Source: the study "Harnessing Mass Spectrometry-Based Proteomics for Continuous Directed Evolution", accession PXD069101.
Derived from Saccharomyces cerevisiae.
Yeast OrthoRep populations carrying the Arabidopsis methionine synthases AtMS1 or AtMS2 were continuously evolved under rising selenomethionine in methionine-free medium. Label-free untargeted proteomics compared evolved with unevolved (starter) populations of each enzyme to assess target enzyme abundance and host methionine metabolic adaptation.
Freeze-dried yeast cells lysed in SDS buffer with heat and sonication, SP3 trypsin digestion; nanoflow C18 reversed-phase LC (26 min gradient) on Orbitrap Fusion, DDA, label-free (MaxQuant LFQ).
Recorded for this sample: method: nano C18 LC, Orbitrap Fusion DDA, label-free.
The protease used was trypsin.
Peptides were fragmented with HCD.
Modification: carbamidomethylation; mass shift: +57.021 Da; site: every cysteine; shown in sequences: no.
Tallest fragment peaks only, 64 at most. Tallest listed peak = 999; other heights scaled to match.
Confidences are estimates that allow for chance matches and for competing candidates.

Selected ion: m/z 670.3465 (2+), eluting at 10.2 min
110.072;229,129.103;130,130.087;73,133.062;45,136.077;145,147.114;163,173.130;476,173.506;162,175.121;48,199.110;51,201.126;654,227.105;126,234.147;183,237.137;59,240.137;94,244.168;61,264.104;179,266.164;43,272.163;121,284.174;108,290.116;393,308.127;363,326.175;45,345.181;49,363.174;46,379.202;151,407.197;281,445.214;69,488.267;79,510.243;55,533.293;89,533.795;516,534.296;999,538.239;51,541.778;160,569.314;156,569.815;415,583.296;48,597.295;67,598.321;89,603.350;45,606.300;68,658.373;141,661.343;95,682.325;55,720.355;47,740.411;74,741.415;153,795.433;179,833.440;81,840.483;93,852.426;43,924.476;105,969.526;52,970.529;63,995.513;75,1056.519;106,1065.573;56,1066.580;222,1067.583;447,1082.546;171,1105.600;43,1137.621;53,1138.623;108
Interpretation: GSISAEHGIGFHK
How sure: secure
Also possible: nothing close
PTMs: none | Formula: C59H90N18O18 | Error: +7.8 ppm | Bonds covered: 9 of 12 | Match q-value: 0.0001 | Species: Saccharomyces cerevisiae | Neutral mass: 1338.678 Da
Labelled peaks: Imm-H (110.072), y1-H2O (129.103), y1-NH3 (130.087), y1 (147.114), b3-H2O (240.137), y2-H2O (266.164), int. ISA (272.163), y2 (284.174), b4 (345.181), y4 (488.267), y10^2 (541.778), b12^2 (597.295), y11^2 (598.321), y6 (658.373), precursor-H2O^2 (661.343), b7 (682.325), y7 (795.433), b9 (852.426), y8 (924.476), y9 (995.513), b11 (1056.519), y10 (1082.546)